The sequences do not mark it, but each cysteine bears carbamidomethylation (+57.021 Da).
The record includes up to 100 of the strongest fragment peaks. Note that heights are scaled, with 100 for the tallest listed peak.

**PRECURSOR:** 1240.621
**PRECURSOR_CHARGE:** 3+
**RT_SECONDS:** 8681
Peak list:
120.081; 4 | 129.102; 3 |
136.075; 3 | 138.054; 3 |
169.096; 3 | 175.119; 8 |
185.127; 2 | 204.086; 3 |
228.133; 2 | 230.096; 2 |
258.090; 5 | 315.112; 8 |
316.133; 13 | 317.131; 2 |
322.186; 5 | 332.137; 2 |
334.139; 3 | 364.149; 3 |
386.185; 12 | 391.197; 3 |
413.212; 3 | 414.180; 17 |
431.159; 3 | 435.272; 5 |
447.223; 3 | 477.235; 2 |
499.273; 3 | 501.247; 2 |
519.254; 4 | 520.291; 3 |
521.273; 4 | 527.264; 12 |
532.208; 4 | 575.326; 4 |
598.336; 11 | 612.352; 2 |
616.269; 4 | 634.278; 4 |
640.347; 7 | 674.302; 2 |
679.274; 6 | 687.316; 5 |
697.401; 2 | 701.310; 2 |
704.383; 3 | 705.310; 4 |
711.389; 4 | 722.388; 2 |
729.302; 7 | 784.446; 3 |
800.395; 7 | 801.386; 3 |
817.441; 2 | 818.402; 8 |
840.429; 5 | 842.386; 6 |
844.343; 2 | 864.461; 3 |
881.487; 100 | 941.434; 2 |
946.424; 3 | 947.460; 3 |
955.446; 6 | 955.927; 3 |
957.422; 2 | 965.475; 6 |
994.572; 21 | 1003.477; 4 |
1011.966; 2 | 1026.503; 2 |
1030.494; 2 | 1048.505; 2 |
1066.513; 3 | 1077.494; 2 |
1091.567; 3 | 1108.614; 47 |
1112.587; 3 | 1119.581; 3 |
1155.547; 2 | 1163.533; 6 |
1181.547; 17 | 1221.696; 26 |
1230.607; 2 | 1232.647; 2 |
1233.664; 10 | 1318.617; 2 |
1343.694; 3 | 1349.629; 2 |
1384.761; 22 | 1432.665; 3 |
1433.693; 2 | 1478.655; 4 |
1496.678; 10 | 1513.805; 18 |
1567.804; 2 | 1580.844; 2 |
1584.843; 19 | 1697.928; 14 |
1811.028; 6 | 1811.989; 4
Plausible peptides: {"ENKFDALFTDPAM[Oxidation]PCGVILAEYLNLPSVYLFR": "confident, 99%"}
Theoretical neutral mass: 3718.8415 Da; Bond coverage: 24 of 31; Residues the ladder does not order: E1-F4, P11-A12, P14-V17
Labelled peaks: 175.119 is y1 +R, 322.186 is y2 +F, 435.272 is y3 +L, 598.336 is y4 +Y, 697.401 is y5 +V, 784.446 is y6 +S, 881.487 is y7 +P, 994.572 is y8 +L, 1108.614 is y9 +N, 1221.696 is y10 +L, 1384.761 is y11 +Y, 1513.805 is y12 +E, 1584.843 is y13 +A, 1697.928 is y14 +L, 1811.028 is y15 +I, 1112.587 is y19 2+, 519.254 is b4, 634.278 is b5 +D, 705.310 is b6 +A, 818.402 is b7 +L, 965.475 is b8 +F, 1066.513 is b9 +T, 1181.547 is b10 +D, 1349.629 is b12 +PA, 1496.678 is b13 +M[Oxidation], 1011.966 is b18 2+, 864.461 is y7-NH3, 1567.804 is y13-NH3, 501.247 is b4-H2O, 616.269 is b5-H2O, 687.316 is b6-H2O, 800.395 is b7-H2O, 801.386 is b7-NH3, 947.460 is b8-H2O, 1048.505 is b9-H2O, 1163.533 is b10-H2O, 1432.665 is b13-CH4SO, 1478.655 is b13-H2O, 946.424 is b17-H2O 2+, 169.096 is internal PA, 185.127 is internal AL, 228.133 is internal LN, 230.096 is internal PC-CO, 258.090 is internal PC, 315.112 is internal PCG, 316.133 is internal PAM[Oxidation], 334.139 is internal FDA, 364.149 is internal FTD, 391.197 is internal KFD, 414.180 is internal PCGV, 431.159 is internal DPAM[Oxidation], 447.223 is internal FDAL, 477.235 is internal LFTD, 527.264 is internal PCGVI, 640.347 is internal PCGVIL, 120.081 is immonium F, 136.075 is immonium Y

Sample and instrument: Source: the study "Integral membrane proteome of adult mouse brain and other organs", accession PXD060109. Species of origin: Mus musculus. Sample conditions: genotype: wild type; material: bladder; extract: integral membrane fraction (carbonate-extracted); time: adult. Protein digestion was performed with trypsin.